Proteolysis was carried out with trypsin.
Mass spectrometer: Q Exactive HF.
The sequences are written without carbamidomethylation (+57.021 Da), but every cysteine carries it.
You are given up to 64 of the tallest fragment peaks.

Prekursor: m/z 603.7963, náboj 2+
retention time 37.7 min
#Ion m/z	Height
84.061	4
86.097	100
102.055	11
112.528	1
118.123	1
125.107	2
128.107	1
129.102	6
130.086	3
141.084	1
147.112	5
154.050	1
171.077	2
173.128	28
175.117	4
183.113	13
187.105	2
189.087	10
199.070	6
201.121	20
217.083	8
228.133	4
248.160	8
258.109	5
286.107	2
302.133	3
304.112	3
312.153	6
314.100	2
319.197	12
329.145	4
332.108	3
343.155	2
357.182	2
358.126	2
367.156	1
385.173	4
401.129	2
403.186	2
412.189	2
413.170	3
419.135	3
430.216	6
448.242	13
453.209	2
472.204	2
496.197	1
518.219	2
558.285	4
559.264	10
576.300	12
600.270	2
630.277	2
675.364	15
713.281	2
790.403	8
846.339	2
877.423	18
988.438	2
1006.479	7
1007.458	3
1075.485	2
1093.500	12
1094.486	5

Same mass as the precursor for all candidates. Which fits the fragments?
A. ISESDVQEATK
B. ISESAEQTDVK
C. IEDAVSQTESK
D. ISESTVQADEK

The answer is A, ISESDVQEATK.

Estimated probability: 99%
Peak annotations:
86.097,immonium L/I
173.128,a2
201.121,b2
877.423,y8
675.364,y6
448.242,y4
183.113,b2-18
576.300,y5
1093.500,y10
319.197,y3
102.055,immonium E
189.087,internal SE-28
559.264,y5-17
217.083,internal SE
248.160,y2
790.403,y7
1006.479,y9
430.216,y8-18^2
199.070,internal SE-18
129.102,y1-18
312.153,b3-18
147.112,y1
258.109,internal QE
329.145,internal QEA
558.285,y5-18
228.133,internal VQ
332.108,internal ESD
130.086,y1-17
304.112,internal SES
302.133,internal SDV
472.204,internal DVQE
314.100,internal ESD-18
1075.485,y10-18